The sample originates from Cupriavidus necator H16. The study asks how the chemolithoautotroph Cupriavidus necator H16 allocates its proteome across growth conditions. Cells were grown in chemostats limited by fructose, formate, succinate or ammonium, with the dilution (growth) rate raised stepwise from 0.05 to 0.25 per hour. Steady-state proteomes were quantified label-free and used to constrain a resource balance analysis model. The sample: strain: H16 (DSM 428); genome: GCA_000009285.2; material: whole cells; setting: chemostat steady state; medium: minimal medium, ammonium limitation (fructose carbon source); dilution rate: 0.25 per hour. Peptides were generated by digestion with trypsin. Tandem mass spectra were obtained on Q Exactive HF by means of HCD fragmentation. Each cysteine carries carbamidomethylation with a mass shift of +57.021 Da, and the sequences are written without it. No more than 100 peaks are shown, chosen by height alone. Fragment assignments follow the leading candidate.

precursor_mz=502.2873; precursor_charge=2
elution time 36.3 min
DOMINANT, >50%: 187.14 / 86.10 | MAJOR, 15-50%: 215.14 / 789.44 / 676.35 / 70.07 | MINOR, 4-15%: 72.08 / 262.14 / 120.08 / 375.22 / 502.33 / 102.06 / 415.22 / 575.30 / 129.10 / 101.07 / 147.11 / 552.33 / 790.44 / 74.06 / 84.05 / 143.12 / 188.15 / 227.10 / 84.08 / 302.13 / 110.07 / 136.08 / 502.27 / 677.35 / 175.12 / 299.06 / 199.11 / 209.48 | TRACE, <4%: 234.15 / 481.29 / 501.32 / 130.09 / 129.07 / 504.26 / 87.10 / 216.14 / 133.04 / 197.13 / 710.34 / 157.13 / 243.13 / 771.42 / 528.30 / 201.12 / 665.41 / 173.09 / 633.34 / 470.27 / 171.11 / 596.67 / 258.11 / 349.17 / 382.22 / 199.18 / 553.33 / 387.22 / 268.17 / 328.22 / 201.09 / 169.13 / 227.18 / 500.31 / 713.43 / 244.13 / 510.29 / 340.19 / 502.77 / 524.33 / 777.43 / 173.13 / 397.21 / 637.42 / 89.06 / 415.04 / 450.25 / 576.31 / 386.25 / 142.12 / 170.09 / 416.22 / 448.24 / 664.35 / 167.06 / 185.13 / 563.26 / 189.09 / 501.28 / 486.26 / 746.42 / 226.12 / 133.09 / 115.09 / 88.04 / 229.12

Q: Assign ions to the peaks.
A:
147.11  y1
262.14  y2
375.22  y3
504.26  y4
575.30  y5
676.35  y6
789.44  y7
215.14  b2
328.22  b3
500.31  b5
129.10  y1-H2O
130.09  y1-NH3
244.13  y2-H2O
486.26  y4-H2O
771.42  y7-H2O
197.13  b2-H2O
74.06  a1
187.14  a2
173.09  int TA
199.18  int LL-CO
201.09  int AE
201.12  int IN(+0.98)-CO
227.18  int LL
229.12  int IN(+0.98)
243.13  int EI
302.13  int TAE
415.22  int LTAE
84.05  Imm-E-H2O
84.08  Imm-K-NH3
86.10  Imm-L/I
102.06  Imm-E
87.10  Imm-L/I 13C
188.15  a2 13C
216.14  b2 13C
416.22  int LTAE 13C
576.31  y5 13C
677.35  y6 13C
790.44  y7 13C

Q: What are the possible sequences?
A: TLLTAEIN(+0.98)K
Match probability: 0.99

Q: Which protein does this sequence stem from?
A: Probable extra-cytoplasmic solute receptor (H16_A0198, Q0KF71), residues 307 to 315.

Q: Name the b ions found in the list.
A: b2, b3 and b5.